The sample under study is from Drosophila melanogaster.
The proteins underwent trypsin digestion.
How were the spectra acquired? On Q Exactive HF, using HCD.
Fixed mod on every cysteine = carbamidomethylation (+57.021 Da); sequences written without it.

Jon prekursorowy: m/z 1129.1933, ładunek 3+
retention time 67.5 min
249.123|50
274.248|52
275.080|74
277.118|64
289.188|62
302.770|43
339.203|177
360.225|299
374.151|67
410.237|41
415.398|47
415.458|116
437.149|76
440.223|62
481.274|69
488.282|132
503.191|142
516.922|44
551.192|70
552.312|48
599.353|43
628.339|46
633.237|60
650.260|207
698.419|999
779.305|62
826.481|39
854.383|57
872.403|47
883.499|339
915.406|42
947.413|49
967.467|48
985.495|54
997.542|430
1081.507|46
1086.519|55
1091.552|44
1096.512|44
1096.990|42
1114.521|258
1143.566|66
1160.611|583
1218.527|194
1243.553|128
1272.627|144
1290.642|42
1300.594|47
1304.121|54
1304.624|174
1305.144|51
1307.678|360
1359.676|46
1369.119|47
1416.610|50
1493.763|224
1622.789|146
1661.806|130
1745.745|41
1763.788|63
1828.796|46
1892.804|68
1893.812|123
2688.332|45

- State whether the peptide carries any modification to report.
  Yep: oxidation on M13.

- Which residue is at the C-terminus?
  Lysine, K.

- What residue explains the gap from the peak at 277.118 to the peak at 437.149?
  With a residue mass of 160.031, cysteine (C) with carbamidomethylation matches the gap of 160.031.

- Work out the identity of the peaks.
  698.419: y7
1160.611: y11
997.542: y10
1307.678: y12
883.499: y9
360.225: y4
1493.763: y13
650.260: b5
1218.527: b10
339.203: QPL internal
1622.789: y14
503.191: ECNV internal
488.282: y5
1893.812: b16 M+1
437.149: b3
275.080: CN internal
551.192: b4
481.274: PLQAA internal
1892.804: b16
374.151: CNV internal
1143.566: y11-NH3
277.118: b2
1763.788: b15
440.223: PARD internal
289.188: y3
779.305: b6
633.237: b5-NH3
985.495: y17++
1304.121: y23++
1416.610: b12
249.123: a2
552.312: PLQAAA internal
1359.676: y24-H2O++
1290.642: y12-NH3
410.237: PLQA internal
1745.745: b15-H2O
826.481: y8

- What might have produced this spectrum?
    FECNVEPARDPTM[+15.9949]SIEWFYNGQPLQAAAK - 99%